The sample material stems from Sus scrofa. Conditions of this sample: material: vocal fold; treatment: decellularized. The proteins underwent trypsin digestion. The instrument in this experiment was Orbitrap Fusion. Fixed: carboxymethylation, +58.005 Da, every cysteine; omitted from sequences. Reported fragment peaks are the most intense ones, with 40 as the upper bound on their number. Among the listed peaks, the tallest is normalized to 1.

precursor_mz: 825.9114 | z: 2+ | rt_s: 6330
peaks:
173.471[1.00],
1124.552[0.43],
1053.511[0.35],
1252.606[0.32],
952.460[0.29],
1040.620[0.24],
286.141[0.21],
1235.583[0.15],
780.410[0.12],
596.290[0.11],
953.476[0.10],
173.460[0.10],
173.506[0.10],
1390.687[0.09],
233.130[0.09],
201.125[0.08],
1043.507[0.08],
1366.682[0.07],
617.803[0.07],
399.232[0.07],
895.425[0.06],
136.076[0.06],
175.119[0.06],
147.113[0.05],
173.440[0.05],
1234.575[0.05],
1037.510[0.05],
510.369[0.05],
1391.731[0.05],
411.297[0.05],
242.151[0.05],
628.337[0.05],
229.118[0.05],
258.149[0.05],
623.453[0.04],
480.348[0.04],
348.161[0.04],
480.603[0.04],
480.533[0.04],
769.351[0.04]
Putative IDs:
- ADVIQATGDAICIFR (0.99)
PTMs: only the fixed ones
Molecular formula: C71H115N19O24S
Calculated mass: 1649.8083 Da
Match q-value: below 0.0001
Order not fixed by the main ion series: A1-V3, G8-D9, A10-I11, C12-F14
Peak annotations:
  175.12 y1
  596.29 y4
  780.41 y6
  952.46 y8
  1053.51 y9
  1124.55 y10
  1252.61 y11
  286.14 b3
  399.23 b4
  1235.58 y11-NH3
  617.80 y11-H2O^2
  258.15 a3
  242.15 IQ internal